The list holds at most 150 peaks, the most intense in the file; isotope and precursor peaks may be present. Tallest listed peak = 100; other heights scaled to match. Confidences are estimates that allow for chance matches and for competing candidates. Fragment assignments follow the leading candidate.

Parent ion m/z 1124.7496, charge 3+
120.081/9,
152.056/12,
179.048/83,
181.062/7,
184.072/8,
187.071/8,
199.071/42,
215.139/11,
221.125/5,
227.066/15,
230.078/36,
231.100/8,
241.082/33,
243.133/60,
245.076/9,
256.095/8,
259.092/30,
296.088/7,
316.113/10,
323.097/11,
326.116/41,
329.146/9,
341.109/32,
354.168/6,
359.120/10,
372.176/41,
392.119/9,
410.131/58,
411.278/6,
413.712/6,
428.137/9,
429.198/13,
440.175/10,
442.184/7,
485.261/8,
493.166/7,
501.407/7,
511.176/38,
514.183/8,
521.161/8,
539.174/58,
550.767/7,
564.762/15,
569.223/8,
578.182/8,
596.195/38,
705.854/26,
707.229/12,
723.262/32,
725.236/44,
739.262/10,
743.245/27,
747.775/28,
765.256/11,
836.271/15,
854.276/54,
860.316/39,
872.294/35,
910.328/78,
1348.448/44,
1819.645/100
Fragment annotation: y1 +C[Carbamidomethyl] (179.048), y2 +F (326.116), y5 +HME (723.262), y6 +H (860.316), y10 (1348.448), y11²⁺ +E (739.262), y15 (1819.645), y15²⁺ (910.328), b2 +ED (245.076), b3 +N (359.120), b2-H2O (227.066), b3-H2O (341.109), b4-H3PO4 (428.137), b7-H3PO4 (743.245), b8-H3PO4 (872.294), internal-GGD (230.078), internal-EGE (316.113), internal-VGGD (329.146), internal-EEI (372.176), internal-GEEI (429.198), internal-EEIL (485.261), imm. F (120.081)
ID: EDNS[Phospho]EGEEILEEVGGDLEEEDDHHMEFC[Carbamidomethyl]
ID confidence: good
Elemental formula: C133H195N34O63PS2 | Theoretical neutral mass: 3371.2279 Da | Matched intensity: 48% | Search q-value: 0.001 | Protein: Chromodomain-helicase-DNA-binding protein 4 (CHD4, Q14839) | Location: 425-452 | Taxon: Homo sapiens | Observed mass: 3371.227 Da | Residues whose order the peaks leave open: E1-D2, S4-V13, G14-L17, E19-D22, H24-E26

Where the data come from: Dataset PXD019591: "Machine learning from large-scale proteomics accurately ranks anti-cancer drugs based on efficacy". The sample comes from Homo sapiens. The sample: material: cancer cell line. Protease: trypsin. The mass spectrometer was Q Exactive Plus.